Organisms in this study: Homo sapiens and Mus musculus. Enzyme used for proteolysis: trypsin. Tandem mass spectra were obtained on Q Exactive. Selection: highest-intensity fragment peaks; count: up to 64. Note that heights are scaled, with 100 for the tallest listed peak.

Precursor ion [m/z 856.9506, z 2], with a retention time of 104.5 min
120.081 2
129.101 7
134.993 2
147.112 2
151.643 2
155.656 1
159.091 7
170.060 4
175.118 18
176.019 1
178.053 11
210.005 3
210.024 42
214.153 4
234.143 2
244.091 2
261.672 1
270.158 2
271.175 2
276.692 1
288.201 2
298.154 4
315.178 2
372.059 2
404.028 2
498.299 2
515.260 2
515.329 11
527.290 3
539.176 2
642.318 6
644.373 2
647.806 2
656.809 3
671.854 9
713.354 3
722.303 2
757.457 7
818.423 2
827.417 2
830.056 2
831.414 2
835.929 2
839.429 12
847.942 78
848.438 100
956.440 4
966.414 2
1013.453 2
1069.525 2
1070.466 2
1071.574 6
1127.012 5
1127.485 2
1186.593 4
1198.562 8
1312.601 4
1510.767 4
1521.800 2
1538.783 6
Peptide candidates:
1. QLERDNAELENLIR (confident)
Elemental formula: C71H121N23O26; Error: +0.8 ppm
Ions assigned:
- y1, 175.118
- y2, 288.201
- y4, 515.329
- y5, 644.373
- y6, 757.457
- y9, 1071.574
- y10, 1186.593
- y11²⁺, 671.854
- b4, 527.290
- b5, 642.318
- b8, 956.440
- b9, 1069.525
- b10, 1198.562
- b11, 1312.601
- b11²⁺, 656.809
- b12²⁺, 713.354
- b13, 1538.783
- y2-NH3, 271.175
- y4-NH3, 498.299
- b11-H2O²⁺, 647.806
- a2, 214.153
- precursor-H2O²⁺, 847.942
- precursor-NH3²⁺, 848.438
- EN internal, 244.091